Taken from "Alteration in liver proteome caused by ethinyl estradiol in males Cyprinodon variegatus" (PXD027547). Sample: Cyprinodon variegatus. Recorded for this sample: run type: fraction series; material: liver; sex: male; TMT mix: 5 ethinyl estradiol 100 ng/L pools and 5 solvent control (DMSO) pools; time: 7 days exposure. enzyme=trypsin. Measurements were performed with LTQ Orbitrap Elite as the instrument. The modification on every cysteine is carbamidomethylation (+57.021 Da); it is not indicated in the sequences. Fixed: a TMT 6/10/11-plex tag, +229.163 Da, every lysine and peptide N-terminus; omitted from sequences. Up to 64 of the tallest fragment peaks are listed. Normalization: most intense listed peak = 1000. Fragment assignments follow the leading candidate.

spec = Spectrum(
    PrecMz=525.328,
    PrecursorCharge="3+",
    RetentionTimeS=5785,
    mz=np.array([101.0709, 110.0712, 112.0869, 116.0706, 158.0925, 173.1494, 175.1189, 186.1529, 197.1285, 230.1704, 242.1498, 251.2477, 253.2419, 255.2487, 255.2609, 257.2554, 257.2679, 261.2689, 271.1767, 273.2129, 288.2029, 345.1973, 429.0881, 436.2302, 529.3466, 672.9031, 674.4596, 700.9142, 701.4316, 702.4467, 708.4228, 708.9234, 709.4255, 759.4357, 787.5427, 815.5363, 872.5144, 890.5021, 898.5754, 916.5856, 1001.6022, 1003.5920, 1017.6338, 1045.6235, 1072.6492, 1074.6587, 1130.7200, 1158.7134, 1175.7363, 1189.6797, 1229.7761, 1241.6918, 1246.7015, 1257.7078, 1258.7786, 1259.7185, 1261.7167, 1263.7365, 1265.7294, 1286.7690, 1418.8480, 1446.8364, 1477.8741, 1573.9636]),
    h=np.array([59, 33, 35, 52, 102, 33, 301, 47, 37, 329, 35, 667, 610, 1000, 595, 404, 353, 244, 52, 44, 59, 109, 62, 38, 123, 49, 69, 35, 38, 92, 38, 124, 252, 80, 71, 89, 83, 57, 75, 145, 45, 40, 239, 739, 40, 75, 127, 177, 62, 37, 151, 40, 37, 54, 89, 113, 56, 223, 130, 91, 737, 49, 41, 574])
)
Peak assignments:
* 175.12 = y1+
* 288.20 = y2+
* 529.35 = y4+
* 759.44 = y6+
* 872.51 = y7+
* 1229.78 = y8+
* 345.20 = b1+
* 815.54 = b3+
* 916.59 = b4+
* 1045.62 = b5+
* 1158.71 = b6+
* 1286.77 = b7+
* 158.09 = y1-NH3+
* 271.18 = y2-NH3+
* 898.58 = b4-H2O+
* 674.46 = a2+
* 787.54 = a3+
* 1017.63 = a5+
* 1130.72 = a6+
* 1258.78 = a7+
* 1573.96 = prec+
* 101.07 = Q immonium
* 112.09 = R-NH3 immonium
* 230.17 = intact tag
Call: DKLTELQLR
Probability: 99%
Explained intensity: 37% | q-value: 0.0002 | Measured neutral mass: 1572.962 Da | Order not shown by the fragments: none